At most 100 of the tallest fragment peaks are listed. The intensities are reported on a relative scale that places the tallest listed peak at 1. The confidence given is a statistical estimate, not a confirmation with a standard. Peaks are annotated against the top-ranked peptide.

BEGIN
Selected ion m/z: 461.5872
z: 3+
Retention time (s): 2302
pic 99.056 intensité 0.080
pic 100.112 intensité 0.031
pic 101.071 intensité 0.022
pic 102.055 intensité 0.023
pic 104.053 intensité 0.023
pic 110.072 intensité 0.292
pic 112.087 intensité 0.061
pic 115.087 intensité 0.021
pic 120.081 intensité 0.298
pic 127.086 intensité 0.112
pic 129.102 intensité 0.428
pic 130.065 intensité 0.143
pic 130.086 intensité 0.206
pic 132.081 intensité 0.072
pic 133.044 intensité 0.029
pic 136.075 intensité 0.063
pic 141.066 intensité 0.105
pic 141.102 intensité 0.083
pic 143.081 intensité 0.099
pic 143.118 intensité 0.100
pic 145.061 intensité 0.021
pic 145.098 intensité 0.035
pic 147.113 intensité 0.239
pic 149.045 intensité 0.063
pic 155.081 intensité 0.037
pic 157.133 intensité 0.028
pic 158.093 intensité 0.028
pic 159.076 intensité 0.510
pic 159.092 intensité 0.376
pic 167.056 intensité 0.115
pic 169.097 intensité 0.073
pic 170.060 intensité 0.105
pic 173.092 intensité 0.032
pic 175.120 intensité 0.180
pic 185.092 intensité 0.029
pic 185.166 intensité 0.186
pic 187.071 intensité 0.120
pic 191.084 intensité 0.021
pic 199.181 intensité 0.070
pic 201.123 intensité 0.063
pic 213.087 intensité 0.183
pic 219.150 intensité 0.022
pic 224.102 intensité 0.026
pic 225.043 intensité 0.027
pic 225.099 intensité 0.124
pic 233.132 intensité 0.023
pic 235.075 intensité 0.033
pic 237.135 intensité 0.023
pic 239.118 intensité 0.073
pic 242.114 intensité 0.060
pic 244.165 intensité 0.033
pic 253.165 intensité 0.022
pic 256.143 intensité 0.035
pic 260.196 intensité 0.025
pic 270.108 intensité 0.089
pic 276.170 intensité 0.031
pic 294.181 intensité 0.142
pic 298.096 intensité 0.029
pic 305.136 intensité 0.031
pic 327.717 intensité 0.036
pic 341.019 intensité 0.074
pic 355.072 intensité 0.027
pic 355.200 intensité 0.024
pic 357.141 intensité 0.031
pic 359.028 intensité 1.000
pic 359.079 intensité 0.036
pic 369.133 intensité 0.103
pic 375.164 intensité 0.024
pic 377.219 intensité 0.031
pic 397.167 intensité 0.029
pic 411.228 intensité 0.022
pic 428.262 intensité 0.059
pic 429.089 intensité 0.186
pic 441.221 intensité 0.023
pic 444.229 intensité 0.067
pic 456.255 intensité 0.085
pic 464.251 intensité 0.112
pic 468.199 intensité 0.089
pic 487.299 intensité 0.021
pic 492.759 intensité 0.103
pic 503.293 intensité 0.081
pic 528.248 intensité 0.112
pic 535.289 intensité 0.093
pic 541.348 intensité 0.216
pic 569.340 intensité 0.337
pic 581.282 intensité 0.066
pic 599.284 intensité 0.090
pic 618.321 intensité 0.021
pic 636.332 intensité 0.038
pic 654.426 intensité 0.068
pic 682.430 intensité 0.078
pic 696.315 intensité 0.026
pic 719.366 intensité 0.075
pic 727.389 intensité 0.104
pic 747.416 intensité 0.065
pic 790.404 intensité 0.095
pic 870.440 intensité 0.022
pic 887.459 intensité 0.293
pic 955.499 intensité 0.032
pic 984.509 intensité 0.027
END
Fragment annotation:
imm. E 102.055
imm. R-NH3 112.087
y1-NH3 158.093
imm. W 159.092
y1 175.120
a2 185.166
y8 2+ 444.229
y9 2+ 492.759
y4 503.293
y5 618.321
y6 719.366
b7-H2O 747.416
y7 790.404
y8-NH3 870.440
y8 887.459
y9 984.509
Suggested sequence: IVWPPATN(+0.98)EKAR
Estimated confidence: fairly confident
Runners-up: IIRGELTASM(+15.99)FK via the M+1 peak, doubtful
Another sequence also explains some of the peaks.
Mods: deamidation on N8
Chemical formula: C63H99N17O18
Calculated mass: 1381.7354 Da
Matched intensity: 17%
Source protein: Curved DNA-binding protein (SAMN04488557_2717, A0A1I7NQ40)
Position in protein: 281-292
Neutral mass: 1381.740 Da
Stretches of unproven order: I1-W3, E9-A11

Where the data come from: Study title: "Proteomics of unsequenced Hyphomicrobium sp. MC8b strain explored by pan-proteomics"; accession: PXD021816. The material is from Hyphomicrobium sp. MC8b. Cell pellets lysed in LDS buffer with bead beating; short SDS-PAGE, single gel band in-gel trypsin digestion; nanoLC C18 90-min gradient on Q Exactive HF, Top20 data-dependent HCD, label-free quantification. Sample conditions: strain: MC8b; material: cells; medium: mineral minimal medium; time: exponential phase; genome: PRJEB40967. Protein cleavage by trypsin. MS instrument: Q Exactive HF.